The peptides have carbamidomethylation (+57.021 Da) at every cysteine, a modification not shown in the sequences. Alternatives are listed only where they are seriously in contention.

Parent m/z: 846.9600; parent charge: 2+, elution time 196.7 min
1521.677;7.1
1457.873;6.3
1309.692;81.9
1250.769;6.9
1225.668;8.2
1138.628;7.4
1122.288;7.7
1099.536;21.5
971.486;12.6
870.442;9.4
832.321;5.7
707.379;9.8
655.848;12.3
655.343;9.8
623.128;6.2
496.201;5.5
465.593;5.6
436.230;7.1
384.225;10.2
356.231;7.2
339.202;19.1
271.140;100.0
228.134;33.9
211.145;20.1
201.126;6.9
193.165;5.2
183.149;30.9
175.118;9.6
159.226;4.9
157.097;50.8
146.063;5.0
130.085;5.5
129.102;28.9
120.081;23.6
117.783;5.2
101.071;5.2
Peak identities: y1 (175.118) | y3 (436.230) | y6 (707.379) | y7 (870.442) | y8 (971.486) | y9 (1099.536) | y11 (1309.692) | y11^2 (655.343) | b1 (157.097) | b2 (271.140) | b3 (384.225) | a1 (129.102) | a3 (356.231) | LP-28 internal (183.149) | LP internal (211.145) | NL internal (228.134) | PIQ internal (339.202) | immonium Q (101.071) | immonium F (120.081) | y11^2 13C (655.848)
Proposed sequence: [Carbamyl]-INLPIQTYSALNFR
Chance of being right: 0.99
Organism: Homo sapiens | Precursor neutral mass: 1691.905 Da

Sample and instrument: Species of origin: Homo sapiens. The sample: material: prostate tissue, FFPE radical prostatectomy; method: Super-SILAC spike-in standard, Q Exactive; extract: whole cell protein extract, FASP digest, SAX fractionation. The peptides result from digestion with trypsin. Fragmentation was carried out by HCD.